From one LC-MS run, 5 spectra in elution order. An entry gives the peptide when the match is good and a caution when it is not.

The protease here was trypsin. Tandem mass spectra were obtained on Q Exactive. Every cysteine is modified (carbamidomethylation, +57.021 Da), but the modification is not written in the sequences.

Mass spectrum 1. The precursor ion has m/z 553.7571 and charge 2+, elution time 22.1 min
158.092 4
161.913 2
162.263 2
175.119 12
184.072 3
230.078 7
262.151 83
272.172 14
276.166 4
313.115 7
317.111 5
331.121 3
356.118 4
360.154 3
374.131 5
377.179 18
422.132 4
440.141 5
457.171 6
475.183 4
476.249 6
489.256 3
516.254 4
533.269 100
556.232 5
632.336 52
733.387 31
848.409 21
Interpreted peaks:
158.09  y1-NH3
175.12  y1
184.07  b2-H2O
262.15  y2
317.11  b3
356.12  b4-H2O
374.13  b4
457.17  b5-H2O
475.18  b5
632.34  y5
733.39  y6
Assignment: NSDGTEQISR
Confidence: fair
Precursor neutral mass: 1105.500 Da

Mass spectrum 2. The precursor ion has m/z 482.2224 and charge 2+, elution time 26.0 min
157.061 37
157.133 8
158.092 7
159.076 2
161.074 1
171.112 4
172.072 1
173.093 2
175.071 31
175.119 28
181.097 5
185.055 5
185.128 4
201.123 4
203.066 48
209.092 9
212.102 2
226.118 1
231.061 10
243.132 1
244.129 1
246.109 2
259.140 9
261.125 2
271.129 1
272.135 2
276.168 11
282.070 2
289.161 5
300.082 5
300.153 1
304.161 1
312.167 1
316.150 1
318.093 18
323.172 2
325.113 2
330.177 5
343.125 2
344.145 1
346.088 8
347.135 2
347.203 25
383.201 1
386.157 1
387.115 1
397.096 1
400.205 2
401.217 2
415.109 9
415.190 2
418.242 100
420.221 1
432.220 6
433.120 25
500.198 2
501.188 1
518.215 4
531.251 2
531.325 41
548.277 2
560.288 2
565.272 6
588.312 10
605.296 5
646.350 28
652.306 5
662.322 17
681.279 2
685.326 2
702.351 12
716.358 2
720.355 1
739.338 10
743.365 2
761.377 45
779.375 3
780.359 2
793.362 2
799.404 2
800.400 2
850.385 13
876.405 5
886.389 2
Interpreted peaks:
157.13  internal IA-CO
158.09  y1-NH3
173.09  internal AT
175.07  a2
175.12  y1
185.06  b2-H2O
185.13  internal IA
203.07  b2
226.12  internal AAT-H2O
231.06  internal DD
244.13  internal AAT
259.14  y2-NH3
276.17  y2
300.08  b3-H2O
300.15  internal DIA
318.09  b3
330.18  y3-NH3
344.15  internal DDI
346.09  internal DDD
347.20  y3
401.22  y4-NH3
415.11  b4-H2O
418.24  y4
433.12  b4
531.33  y5
646.35  y6
743.37  y7-H2O
761.38  y7
876.41  y8
Assignment: SDDDIAATR
Confidence: firm
Calculated mass: 962.4305 Da
Precursor error: -0.3 ppm
Bond coverage: 8 of 8
Precursor neutral mass: 962.430 Da

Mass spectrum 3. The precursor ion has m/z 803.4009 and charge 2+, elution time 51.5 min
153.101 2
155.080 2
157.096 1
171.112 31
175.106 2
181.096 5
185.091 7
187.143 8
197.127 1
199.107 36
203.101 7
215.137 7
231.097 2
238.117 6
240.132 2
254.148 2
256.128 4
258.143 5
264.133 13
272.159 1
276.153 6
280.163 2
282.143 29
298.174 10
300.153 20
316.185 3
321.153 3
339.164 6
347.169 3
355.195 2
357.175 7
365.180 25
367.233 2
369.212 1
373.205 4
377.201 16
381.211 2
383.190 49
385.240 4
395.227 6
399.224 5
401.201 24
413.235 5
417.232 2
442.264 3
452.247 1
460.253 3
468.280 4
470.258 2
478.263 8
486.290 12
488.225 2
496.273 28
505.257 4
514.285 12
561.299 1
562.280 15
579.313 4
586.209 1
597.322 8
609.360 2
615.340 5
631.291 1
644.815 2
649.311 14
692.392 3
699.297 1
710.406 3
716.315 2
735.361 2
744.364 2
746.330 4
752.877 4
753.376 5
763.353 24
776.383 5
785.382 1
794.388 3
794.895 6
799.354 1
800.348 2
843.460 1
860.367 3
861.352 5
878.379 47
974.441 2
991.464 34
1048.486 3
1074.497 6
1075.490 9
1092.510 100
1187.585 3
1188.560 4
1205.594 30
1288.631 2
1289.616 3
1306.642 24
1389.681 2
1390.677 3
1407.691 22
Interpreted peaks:
272.16  a3
282.14  b3-H2O
300.15  b3
339.16  internal ENL-H2O
357.18  internal ENL
373.21  a4
383.19  b4-H2O
401.20  b4
488.23  b5
597.32  y5-H2O
644.82  y11-H2O^2
710.41  y6-H2O
746.33  b7-H2O
794.39  precursor-H2O^2
794.90  precursor-NH3^2
860.37  b8-H2O
861.35  b8-NH3
878.38  b8
974.44  b9-NH3
991.46  b9
1187.59  y10-H2O
1188.56  y10-NH3
1205.59  y10
1288.63  y11-H2O
1289.62  y11-NH3
1306.64  y11
Assignment: EGITSFENLPEELK
Confidence: tentative
Alternative assignments: EGITSFENLPELEK - speculative
These differ by one swap of neighbours.
Precursor neutral mass: 1604.787 Da

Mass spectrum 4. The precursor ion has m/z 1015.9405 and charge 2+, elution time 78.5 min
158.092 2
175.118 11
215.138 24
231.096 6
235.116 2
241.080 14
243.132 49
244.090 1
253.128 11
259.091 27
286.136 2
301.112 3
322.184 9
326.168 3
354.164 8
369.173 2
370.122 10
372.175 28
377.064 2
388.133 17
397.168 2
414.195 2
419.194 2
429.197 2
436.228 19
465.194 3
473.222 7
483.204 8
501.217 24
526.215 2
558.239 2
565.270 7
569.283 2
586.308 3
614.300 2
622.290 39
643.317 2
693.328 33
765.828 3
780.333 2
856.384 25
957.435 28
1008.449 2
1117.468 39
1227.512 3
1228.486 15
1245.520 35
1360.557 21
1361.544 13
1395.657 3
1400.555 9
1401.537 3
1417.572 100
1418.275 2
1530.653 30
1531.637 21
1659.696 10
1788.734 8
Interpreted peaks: nothing assigned
Assignment: unknown
Precursor neutral mass: 2029.866 Da

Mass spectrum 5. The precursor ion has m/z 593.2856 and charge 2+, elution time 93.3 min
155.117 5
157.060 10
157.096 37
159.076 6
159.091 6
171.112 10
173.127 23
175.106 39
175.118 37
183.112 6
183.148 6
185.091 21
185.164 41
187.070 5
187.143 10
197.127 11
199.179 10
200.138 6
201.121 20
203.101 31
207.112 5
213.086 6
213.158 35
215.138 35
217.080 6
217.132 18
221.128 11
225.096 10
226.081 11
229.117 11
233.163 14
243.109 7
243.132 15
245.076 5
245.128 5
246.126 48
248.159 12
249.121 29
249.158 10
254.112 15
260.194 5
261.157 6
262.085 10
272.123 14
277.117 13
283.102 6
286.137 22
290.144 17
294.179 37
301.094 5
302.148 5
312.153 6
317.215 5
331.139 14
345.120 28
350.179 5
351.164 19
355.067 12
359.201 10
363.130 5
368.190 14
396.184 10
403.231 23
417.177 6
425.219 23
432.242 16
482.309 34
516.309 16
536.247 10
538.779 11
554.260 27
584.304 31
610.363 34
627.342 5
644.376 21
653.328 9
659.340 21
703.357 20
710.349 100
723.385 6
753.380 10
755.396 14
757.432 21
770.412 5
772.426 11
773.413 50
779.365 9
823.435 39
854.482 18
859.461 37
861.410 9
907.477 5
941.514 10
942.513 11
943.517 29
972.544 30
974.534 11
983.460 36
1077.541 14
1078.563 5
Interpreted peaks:
175.11  a2
185.09  b2-H2O
203.10  b2
286.14  internal GVE
294.18  y2
331.14  internal CIG
345.12  b3-H2O
363.13  b3
417.18  internal GVEM
425.22  y3
536.25  y4-H2O
554.26  y4
653.33  y5
710.35  y6
823.44  y7
983.46  y8
Assignment: TTCIGVEMFK
Confidence: firm
Calculated mass: 1184.5570 Da
Precursor error: -0.3 ppm
Bond coverage: 7 of 9
Precursor neutral mass: 1184.557 Da